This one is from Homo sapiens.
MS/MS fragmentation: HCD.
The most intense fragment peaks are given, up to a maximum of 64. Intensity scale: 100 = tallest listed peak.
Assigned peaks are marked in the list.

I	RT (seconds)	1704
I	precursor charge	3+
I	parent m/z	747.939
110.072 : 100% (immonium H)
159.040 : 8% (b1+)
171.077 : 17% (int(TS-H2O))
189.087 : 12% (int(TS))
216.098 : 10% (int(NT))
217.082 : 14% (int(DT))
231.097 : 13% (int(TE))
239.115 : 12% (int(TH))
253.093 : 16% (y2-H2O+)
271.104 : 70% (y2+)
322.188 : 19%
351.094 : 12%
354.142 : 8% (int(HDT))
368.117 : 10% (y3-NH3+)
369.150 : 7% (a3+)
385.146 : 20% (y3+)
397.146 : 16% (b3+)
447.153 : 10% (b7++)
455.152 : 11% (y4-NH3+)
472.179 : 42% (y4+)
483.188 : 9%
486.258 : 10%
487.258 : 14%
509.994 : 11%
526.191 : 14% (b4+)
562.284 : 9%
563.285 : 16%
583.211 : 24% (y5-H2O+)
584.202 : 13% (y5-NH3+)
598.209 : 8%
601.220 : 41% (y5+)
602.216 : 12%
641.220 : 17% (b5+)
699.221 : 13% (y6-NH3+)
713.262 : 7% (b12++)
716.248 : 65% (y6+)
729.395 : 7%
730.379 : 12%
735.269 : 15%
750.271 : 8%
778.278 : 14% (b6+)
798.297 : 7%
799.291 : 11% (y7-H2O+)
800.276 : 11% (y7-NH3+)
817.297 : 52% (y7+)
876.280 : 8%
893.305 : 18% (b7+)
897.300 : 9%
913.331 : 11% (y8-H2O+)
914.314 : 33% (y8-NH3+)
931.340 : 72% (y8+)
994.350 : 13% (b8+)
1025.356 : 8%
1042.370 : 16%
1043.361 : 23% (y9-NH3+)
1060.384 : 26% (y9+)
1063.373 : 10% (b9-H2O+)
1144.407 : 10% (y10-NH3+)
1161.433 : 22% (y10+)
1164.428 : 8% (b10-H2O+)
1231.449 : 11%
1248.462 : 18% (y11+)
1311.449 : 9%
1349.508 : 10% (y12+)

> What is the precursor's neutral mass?
In daltons, 2240.795, from (m/z − 1.00728) × 3.

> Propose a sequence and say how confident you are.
{"(carb)-DTHEDHDTSTENTDESNHD": "99%"}

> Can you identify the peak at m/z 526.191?
m/z 526.191 = b4+; the first 4 residues (DTHE), charge 1+.

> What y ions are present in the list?
y2, y3, y4, y5, y6, y7, y8, y9, y10, y11 and y12.